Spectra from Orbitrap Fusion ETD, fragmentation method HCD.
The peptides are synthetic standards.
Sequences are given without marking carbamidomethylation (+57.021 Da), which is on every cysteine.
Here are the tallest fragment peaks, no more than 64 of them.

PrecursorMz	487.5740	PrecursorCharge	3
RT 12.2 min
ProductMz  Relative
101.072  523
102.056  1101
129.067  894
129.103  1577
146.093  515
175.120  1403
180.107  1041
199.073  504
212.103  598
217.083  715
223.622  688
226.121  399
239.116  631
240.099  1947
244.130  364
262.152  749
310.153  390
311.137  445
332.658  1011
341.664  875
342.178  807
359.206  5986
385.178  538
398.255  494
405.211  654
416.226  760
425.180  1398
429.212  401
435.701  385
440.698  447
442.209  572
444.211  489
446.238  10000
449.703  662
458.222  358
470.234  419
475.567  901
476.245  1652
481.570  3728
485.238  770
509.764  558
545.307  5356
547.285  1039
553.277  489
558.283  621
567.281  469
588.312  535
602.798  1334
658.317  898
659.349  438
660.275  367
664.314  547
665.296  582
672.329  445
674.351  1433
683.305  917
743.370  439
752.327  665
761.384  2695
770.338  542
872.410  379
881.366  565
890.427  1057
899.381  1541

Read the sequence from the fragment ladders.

The precursor sits at m/z 487.5740 with charge 3+, so the neutral mass is 1459.700 Da.

y-ion ladder, read starting at the C-terminus, from H2O plus a proton (19.018):
y1 175.120: +156.102 = R
y2 262.152: +87.032 = S
y3 359.206: +97.054 = P
y4 446.238: +87.032 = S
y5 545.307: +99.069 = V
y6 674.351: +129.044 = E
y7 761.384: +87.033 = S
y8 890.427: +129.043 = E
From: last y ion; to: whole peptide (MH+); difference: 570.28 = an unread stretch

From these steps alone: [gap 570.28]ESEVSPSR.

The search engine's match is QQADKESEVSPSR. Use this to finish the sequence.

- QQADK: calculated 570.276, observed 570.28
Its calculated mass is 1459.690 Da, and the precursor gives 1459.700.

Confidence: 99%
Fragment matches:
a1+	101.072
Imm-E	102.056
y1+	175.120
y3++	180.107
ES-H2O internal	199.073
ES internal	217.083
y4++	223.622
b2-H2O+	239.116
b2-NH3+	240.099
DK internal	244.130
y2+	262.152
b3-H2O+	310.153
b3-NH3+	311.137
b6-H2O++	341.664
y3-NH3+	342.178
y3+	359.206
b7-H2O++	385.178
b4-H2O+	425.180
y4-NH3+	429.212
ADKE internal	444.211
y4+	446.238
b8-H2O++	449.703
p-H2O+++	481.570
y9++	509.764
y5+	545.307
b5-H2O+	553.277
y10++	567.281
y11++	602.798
y12-NH3++	658.317
y6+	674.351
b6-NH3+	683.305
y7-H2O+	743.370
y7+	761.384
b7-NH3+	770.338
y8-H2O+	872.410
y8+	890.427
b8-NH3+	899.381
Looks chimeric with: RQLCGGNQAATER, 3+, precursor 487.57. Ions: b3+ 398.255, y3+ 405.211, y4+ 476.245, y5+ 547.285, b4+ 558.283, b6+ 672.329